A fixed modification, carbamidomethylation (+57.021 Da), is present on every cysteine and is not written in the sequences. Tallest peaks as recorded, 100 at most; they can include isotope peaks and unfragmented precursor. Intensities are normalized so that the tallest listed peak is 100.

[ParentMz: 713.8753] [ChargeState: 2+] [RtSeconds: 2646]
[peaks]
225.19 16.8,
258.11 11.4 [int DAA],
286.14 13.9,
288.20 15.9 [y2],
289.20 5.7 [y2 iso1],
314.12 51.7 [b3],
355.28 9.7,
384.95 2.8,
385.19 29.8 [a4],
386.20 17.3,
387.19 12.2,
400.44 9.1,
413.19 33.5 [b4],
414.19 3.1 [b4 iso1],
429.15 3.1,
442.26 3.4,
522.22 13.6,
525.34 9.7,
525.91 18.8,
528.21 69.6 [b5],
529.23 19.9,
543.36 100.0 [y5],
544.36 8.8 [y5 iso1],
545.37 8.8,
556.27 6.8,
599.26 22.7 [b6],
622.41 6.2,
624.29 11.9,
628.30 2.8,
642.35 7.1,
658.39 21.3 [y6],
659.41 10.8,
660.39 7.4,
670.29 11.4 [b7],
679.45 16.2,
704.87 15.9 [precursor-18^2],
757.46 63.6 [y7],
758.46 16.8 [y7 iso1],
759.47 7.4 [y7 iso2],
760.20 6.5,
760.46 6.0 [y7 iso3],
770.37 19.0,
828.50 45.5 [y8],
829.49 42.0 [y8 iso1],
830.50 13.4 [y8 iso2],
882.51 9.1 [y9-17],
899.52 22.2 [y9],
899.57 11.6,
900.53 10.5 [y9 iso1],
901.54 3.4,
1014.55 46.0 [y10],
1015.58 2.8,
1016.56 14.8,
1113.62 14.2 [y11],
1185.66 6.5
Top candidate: (pyro)-QMAVDAAVDGVVIR, 99%
Modified residues: cyclisation to pyroglutamate on the N-terminus | Elemental formula: C61H103N17O20S | Error: +5.2 ppm | Intensity explained: 70% | Protein match: Inter-alpha-trypsin inhibitor heavy chain H1 (JEQ12_008389, A0A835ZZU0) | Protein's organism: Ovis aries | Precursor neutral mass: 1425.736 Da | Residues the ladder does not order: Q1-A3, G10-V12, I13-R14

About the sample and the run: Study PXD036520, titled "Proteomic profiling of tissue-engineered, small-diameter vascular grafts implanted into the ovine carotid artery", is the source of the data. The sample material stems from Ovis aries. Digestion enzyme: trypsin. Measurements were performed with timsTOF Pro as the instrument.